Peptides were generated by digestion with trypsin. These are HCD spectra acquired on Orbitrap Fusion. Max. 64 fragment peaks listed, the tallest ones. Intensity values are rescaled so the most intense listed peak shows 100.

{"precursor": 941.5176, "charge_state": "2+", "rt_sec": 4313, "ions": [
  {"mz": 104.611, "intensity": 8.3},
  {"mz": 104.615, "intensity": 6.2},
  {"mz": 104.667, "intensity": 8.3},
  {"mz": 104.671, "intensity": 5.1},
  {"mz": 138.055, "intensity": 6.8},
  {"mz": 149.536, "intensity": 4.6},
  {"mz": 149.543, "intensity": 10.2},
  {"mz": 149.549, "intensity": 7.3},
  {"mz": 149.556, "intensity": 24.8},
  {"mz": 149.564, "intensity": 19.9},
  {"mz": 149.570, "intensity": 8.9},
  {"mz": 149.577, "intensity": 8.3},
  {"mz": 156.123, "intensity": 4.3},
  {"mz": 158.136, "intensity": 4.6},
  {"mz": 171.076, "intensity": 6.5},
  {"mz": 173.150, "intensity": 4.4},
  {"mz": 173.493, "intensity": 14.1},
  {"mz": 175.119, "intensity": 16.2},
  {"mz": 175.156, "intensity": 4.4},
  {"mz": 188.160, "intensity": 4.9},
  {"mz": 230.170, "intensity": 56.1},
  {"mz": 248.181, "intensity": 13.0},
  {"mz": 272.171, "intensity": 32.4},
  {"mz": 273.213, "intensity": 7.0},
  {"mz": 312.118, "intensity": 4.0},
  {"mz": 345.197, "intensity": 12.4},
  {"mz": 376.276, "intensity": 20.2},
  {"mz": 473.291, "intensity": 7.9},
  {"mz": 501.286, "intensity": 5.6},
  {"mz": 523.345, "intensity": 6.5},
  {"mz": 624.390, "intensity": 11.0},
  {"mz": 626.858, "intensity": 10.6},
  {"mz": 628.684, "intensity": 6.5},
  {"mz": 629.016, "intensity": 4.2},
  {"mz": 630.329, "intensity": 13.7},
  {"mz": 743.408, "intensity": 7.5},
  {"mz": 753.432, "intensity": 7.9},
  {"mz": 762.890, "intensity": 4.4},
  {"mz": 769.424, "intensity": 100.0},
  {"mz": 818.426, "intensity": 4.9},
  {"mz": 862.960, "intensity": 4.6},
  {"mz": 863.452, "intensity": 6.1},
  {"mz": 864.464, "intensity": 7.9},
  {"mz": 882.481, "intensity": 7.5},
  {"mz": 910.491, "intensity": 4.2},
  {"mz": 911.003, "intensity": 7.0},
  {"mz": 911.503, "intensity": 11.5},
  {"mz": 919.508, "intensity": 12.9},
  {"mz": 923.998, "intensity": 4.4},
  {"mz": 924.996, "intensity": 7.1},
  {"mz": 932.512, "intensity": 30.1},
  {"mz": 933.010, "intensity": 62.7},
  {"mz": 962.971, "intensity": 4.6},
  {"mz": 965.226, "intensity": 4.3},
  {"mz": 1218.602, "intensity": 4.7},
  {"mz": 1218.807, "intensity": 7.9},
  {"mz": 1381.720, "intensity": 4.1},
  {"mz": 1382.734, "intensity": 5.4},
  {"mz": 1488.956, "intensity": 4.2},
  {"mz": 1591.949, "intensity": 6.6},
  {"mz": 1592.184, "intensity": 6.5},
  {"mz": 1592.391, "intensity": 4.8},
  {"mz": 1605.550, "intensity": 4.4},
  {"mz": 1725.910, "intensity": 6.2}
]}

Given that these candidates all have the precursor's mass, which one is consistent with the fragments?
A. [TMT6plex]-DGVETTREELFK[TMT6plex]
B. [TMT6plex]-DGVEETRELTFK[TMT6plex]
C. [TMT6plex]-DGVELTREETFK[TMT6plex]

The answer is C. Matched ions (b and y): 7 for A, 8 for B and 11 for C.

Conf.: 99%
Peak annotations: 769.424 (y11++) | 933.010 (parent-NH3++) | 230.170 (tag ion) | 932.512 (parent-H2O++) | 376.276 (y1) | 630.329 (b4) | 345.197 (b1) | 624.390 (y3) | 626.858 (y8++) | 473.291 (a3) | 864.464 (y5-H2O) | 753.432 (y4) | 882.481 (y5) | 743.408 (b5) | 523.345 (y2) | 501.286 (b3)